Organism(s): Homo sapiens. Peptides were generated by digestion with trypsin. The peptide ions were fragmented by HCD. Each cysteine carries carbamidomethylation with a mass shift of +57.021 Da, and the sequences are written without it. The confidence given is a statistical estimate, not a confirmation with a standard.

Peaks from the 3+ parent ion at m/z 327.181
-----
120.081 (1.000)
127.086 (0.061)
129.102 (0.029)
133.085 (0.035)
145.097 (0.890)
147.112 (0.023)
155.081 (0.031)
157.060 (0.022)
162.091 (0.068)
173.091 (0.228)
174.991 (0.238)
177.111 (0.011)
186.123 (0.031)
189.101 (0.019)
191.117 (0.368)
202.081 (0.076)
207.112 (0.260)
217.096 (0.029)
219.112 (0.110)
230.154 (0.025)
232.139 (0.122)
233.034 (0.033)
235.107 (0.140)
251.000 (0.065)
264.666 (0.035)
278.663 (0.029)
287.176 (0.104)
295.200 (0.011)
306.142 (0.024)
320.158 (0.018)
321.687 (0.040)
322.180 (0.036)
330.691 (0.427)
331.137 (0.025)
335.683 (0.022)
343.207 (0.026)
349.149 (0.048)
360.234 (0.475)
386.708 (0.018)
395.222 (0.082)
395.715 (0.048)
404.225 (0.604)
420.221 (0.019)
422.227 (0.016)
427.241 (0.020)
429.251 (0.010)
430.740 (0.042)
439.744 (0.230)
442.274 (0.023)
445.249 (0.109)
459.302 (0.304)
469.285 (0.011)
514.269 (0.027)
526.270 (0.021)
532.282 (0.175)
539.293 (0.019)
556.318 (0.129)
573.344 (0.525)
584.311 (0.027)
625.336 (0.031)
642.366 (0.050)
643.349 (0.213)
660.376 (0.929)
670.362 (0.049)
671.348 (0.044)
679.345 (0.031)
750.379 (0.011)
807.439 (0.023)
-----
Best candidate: TAFSNVGRK (very strong, 99%)
Theoretical neutral mass: 978.5247 Da; Intensity explained: 85%; Backbone bonds with an ion: 7 of 8; Protein: Translation initiation factor IF-3, mitochondrial (MTIF3, Q9H2K0); Position in protein: 73-81; Neutral mass: 978.521 Da
What each peak is: 120.081 F immonium | 129.102 y1-H2O | 145.097 a2 | 147.112 y1 | 155.081 b2-H2O | 173.091 b2 | 191.117 internal AF-CO | 202.081 internal SN | 207.112 internal FS-CO | 217.096 internal FS-H2O | 219.112 internal AF | 230.154 y4++ | 235.107 internal FS | 278.663 y5-NH3++ | 287.176 y5++ | 306.142 internal AFS | 320.158 b3 | 321.687 y6-H2O++ | 322.180 y6-NH3++ | 330.691 y6++ | 331.137 internal FSN-H2O | 343.207 y3-NH3 | 349.149 internal FSN | 360.234 y3 | 395.222 y7-H2O++ | 395.715 y7-NH3++ | 404.225 y7++ | 427.241 internal NVGR | 430.740 y8-H2O++ | 439.744 y8++ | 442.274 y4-NH3 | 459.302 y4 | 556.318 y5-NH3 | 573.344 y5 | 642.366 y6-H2O | 643.349 y6-NH3 | 660.376 y6 | 807.439 y7